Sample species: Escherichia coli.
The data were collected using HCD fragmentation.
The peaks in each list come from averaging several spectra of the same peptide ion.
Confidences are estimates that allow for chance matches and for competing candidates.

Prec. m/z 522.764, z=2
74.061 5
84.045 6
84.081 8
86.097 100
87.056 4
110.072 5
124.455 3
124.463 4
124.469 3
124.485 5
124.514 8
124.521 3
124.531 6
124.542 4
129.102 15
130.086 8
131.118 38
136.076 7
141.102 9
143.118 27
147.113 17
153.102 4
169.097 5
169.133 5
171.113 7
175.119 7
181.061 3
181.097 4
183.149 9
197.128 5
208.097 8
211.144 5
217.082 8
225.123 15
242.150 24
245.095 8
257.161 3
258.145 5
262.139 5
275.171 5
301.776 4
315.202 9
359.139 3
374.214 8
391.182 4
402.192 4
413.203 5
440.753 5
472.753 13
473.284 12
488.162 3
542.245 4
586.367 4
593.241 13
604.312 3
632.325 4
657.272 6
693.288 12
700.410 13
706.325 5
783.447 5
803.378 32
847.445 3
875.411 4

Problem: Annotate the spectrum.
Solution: {"84.045": "immonium E-H2O", "84.081": "immonium K-NH3", "86.097": "immonium L/I", "129.102": "y1-H2O", "130.086": "y1-NH3", "147.113": "y1", "225.123": "b2-NH3", "242.150": "b2", "245.095": "y4-NH3++", "262.139": "y2", "391.182": "y3", "402.192": "y7++", "413.203": "int. PLSD", "542.245": "int. PLSDE", "593.241": "y5", "657.272": "int. PLSDED", "706.325": "y6", "803.378": "y7"}

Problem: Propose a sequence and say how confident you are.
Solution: LQPLSDEDK, near certain

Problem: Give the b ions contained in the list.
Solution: b2.

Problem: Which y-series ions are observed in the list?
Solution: y1, y2, y3, y5, y6 and y7.